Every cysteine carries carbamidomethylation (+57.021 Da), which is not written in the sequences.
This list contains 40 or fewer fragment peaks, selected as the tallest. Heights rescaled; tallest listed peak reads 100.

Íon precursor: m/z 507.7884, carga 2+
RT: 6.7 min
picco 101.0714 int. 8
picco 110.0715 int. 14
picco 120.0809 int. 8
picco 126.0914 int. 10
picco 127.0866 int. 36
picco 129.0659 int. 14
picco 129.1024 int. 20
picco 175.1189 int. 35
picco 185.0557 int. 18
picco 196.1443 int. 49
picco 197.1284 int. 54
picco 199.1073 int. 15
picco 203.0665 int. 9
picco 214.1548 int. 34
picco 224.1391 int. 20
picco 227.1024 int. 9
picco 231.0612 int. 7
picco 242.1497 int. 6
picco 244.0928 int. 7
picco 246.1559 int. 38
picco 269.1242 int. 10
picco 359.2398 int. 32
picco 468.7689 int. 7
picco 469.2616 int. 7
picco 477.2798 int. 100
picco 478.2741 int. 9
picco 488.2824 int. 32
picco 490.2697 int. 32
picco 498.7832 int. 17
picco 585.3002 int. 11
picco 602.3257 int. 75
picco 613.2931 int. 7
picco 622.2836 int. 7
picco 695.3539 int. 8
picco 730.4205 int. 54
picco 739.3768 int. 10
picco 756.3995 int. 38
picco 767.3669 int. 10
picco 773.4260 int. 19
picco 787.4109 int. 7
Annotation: a1 at 101.0714; y1 at 175.1189; a2 at 214.1548; b2-H2O at 224.1391; b2 at 242.1497; int. NE at 244.0928; y2 at 246.1559; y3 at 359.2398; y4 at 488.2824; parent-H2O++ at 498.7832; y5-NH3 at 585.3002; y5 at 602.3257; y6-NH3 at 756.3995; y6 at 773.4260
Top hit: QIK[Carbamyl]NEIAR
Estimated confidence: highly likely
Elemental formula: C42H75N15O14 | Calculated monoisotopic mass: 1013.5618 Da | Precursor mass error: +0.4 ppm | Explained intensity: 41% | Source protein: Pyridoxal 5'-phosphate synthase subunit PdxS (pdxS, Q9L286) | Taxon: Streptomyces coelicolor

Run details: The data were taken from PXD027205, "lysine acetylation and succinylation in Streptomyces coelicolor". The origin of the sample is Streptomyces coelicolor. Sample details: strain: M145; material: mycelium cells; medium: TSB with 50 mM glucose; time: log phase, 2 days. The digest was prepared with trypsin. Fragmentation was carried out by HCD, with Q Exactive HF-X as the instrument.